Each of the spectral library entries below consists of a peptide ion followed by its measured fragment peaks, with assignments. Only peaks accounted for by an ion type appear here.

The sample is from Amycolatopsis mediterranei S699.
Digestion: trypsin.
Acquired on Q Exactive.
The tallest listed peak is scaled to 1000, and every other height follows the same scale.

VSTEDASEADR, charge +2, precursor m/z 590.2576
84.045 [108] immonium E-H2O
159.112 [265] a2
169.097 [57] b2-H2O
175.119 [619] y1
187.108 [261] b2
203.102 [211] TE-CO internal
213.087 [78] TE-H2O internal
231.098 [110] TE internal
270.145 [182] b3-H2O
361.181 [157] y3
488.204 [210] y9-H2O²⁺
490.224 [91] y4
577.250 [372] y5
648.294 [600] y6
763.319 [1000] y7
874.345 [76] y8-H2O
892.360 [615] y8
993.416 [461] y9
1080.436 [490] y10
Match probability: 0.99

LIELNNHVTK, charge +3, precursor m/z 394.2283
84.045 [33] immonium E-H2O
84.081 [75] immonium K-NH3
86.097 [1000] immonium L/I
110.072 [28] immonium H
129.103 [106] y1-H2O
130.086 [26] y1-NH3
147.113 [84] y1
199.180 [264] a2
215.139 [188] IE-CO internal
227.175 [28] b2
243.135 [53] IE internal
248.161 [80] y2
347.228 [23] y3
366.152 [24] NNH internal
413.229 [28] y7²⁺
468.750 [109] y8-H2O²⁺
484.291 [29] y4
825.458 [62] y7
Match probability: 0.99

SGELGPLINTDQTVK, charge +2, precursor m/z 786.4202
145.061 [359] b2
147.113 [83] y1
155.082 [69] GP internal
183.149 [68] PL-CO internal
187.071 [63] GE internal
211.143 [89] PL internal
215.138 [50] EL-CO internal
243.132 [76] EL internal
246.108 [67] a3
256.092 [49] b3-H2O
268.164 [224] LGP internal
274.103 [1000] b3
300.154 [80] GEL internal
331.124 [64] NTD internal
381.251 [65] LGPL internal
387.186 [96] b4
416.215 [83] a5
426.199 [202] b5-H2O
444.210 [175] b5
475.289 [81] y4
564.813 [354] y10²⁺
590.313 [168] y5
593.325 [58] y11²⁺
654.339 [188] b7
691.358 [190] y6
805.403 [982] y7
918.489 [480] y8
1031.564 [56] y9
1032.561 [68] y9+i
1128.629 [963] y10
1185.650 [897] y11
1298.721 [78] y12
Match probability: 0.99

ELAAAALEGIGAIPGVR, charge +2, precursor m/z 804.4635
157.133 [39] LA-CO internal
175.119 [128] y1
185.129 [36] LA internal
214.119 [48] AAA internal
215.140 [227] a2
243.134 [163] b2
268.165 [40] IPG internal
285.155 [37] AAAA internal
296.160 [123] b3-H2O
314.169 [244] b3
327.202 [48] LAAA internal
367.197 [141] b4-H2O
385.206 [239] b4
411.232 [199] y4-NH3
428.260 [1000] y4
438.231 [211] b5-H2O
456.243 [232] b5
499.287 [64] a6
509.272 [141] b6-H2O
527.281 [303] b6
541.342 [168] y5
612.378 [170] y6
622.353 [39] b7-H2O
640.361 [54] b7
669.403 [709] y7
782.487 [185] y8
826.427 [53] b9
839.509 [907] y9
950.533 [50] y10-H2O
968.554 [716] y10
1081.640 [628] y11
1152.676 [637] y12
1223.707 [259] y13
1294.736 [138] y14
1365.777 [71] y15
Match probability: 0.99

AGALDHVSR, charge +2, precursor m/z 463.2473
72.081 [260] immonium V
86.097 [1000] immonium L/I
110.071 [275] immonium H
175.119 [405] y1
200.104 [393] b3
399.217 [395] y7²⁺
427.727 [317] y8²⁺
498.280 [925] y4
613.301 [980] y5
726.387 [303] y6
Match probability: 0.99

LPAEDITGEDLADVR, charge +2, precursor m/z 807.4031
141.101 [91] PA-CO internal
169.097 [108] PA internal
175.119 [251] y1
183.148 [363] a2
211.144 [359] b2
274.187 [937] y2
298.139 [353] PAE internal
413.164 [332] PAED internal
508.232 [94] b5-H2O
526.252 [453] b5
573.329 [142] y5
688.353 [87] y6
750.858 [566] y14²⁺
798.897 [95] precursor-NH3²⁺
874.426 [483] y8
975.475 [1000] y9
1088.560 [146] y10
1203.577 [343] y11
1332.619 [116] y12
1403.647 [396] y13
Match probability: 0.99